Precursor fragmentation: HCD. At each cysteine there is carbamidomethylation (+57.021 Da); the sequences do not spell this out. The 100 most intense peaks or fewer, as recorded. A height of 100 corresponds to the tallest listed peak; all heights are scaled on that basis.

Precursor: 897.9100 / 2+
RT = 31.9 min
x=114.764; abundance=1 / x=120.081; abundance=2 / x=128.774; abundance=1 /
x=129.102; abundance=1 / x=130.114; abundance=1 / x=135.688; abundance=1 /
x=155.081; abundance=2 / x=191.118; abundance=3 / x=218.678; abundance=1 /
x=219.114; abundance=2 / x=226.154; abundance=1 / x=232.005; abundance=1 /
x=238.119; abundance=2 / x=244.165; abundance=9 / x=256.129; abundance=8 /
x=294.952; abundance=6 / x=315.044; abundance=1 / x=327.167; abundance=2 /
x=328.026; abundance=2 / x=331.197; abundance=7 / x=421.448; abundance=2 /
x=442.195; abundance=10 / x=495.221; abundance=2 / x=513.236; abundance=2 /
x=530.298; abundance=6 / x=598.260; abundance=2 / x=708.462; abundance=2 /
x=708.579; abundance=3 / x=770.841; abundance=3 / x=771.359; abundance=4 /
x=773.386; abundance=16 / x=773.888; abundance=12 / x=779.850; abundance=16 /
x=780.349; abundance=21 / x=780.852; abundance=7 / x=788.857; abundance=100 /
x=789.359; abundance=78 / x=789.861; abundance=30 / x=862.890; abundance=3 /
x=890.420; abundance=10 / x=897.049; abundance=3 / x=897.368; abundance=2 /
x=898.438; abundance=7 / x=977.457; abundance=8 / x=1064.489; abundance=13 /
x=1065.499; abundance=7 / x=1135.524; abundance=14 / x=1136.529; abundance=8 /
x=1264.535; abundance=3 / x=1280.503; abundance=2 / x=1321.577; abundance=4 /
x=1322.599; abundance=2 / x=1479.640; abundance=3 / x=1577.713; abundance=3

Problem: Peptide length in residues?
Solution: Residues: 19.

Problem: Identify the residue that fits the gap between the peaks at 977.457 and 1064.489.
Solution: Subtraction gives 87.032, which matches the residue mass of serine (S) (87.032).

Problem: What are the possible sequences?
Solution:
1. AFPGTGEASSGSTDAQSPK (99%)

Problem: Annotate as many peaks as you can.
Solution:
120.081	Imm-F
129.102	y1-18
155.081	int PG
191.118	a2
219.114	b2
226.154	y2-18
238.119	int PGT-18
244.165	y2
256.129	int PGT
331.197	y3
442.195	int PGTGE
513.236	b6-18
530.298	y5
779.850	y17-18(2+)
780.349	y17-17(2+)
780.852	y17-17(2+) M+1
788.857	y17(2+)
789.359	y17(2+) M+1
789.861	y17(2+) M+2
890.420	y9
977.457	y10
1064.489	y11
1065.499	y11 M+1
1135.524	y12
1136.529	y12 M+1
1321.577	y14
1479.640	y16

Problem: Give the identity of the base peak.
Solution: Identity of m/z 788.857: y17(2+) - the last 17 residues (PGTGEASSGSTDAQSPK), charge 2+.